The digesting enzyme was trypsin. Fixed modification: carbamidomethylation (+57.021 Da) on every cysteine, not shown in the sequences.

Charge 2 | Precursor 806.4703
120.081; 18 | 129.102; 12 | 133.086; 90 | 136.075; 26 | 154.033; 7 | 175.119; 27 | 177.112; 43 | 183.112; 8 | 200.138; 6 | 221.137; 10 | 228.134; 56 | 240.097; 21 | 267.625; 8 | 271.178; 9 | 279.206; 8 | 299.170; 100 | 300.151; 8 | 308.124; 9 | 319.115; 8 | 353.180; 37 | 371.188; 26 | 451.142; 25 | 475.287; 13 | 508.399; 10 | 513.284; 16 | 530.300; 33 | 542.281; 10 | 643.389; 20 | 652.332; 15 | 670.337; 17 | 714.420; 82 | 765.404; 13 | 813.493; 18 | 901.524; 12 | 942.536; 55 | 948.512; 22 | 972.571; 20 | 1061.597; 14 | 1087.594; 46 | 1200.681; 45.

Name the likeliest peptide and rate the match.
- INALLDALELALQSK - 99%

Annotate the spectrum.
129.10: y1-H2O; 200.14: a2; 228.13: b2; 271.18: a3; 299.17: b3; 475.29: y4; 901.52: y8; 972.57: y9; 1087.59: y10; 1200.68: y11

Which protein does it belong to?
Thiamine-phosphate synthase (thiE, A0ABD7CDC2, Helicobacter pylori), residues 29 to 43.